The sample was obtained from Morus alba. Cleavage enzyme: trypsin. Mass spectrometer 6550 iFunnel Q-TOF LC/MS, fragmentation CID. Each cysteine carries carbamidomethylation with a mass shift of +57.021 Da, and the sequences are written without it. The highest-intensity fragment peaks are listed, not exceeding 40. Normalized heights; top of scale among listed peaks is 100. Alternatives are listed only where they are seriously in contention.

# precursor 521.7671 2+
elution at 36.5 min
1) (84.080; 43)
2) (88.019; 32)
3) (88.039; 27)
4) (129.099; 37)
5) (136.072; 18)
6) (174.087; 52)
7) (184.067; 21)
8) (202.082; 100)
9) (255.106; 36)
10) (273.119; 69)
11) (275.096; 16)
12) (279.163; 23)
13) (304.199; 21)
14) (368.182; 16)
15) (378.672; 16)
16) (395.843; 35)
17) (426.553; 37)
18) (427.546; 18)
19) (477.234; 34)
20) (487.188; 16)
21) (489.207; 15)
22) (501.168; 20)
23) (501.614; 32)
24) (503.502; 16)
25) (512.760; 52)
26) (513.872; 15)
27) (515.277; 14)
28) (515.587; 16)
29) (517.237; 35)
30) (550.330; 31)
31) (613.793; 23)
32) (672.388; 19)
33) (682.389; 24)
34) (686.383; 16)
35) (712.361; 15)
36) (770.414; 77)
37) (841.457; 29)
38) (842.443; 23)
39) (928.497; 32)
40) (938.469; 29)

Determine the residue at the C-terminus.
Arginine, i.e. R.

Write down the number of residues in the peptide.
The peptide has 9 residues.

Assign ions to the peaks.
550.330 y4; 770.414 y6; 841.457 y7; 928.497 y8; 202.082 b2; 273.119 b3; 255.106 b3-H2O; 174.087 a2; 512.760 precursor-H2O(2+)

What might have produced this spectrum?
#1 NSAGYVYLR, 0.98

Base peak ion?
The peak at m/z 202.082 is b2: the first 2 residues (NS), charge 1+.

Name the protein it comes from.
RNA-binding protein 39 (L484_008358, W9S5F8, Morus notabilis), residues 426 to 434.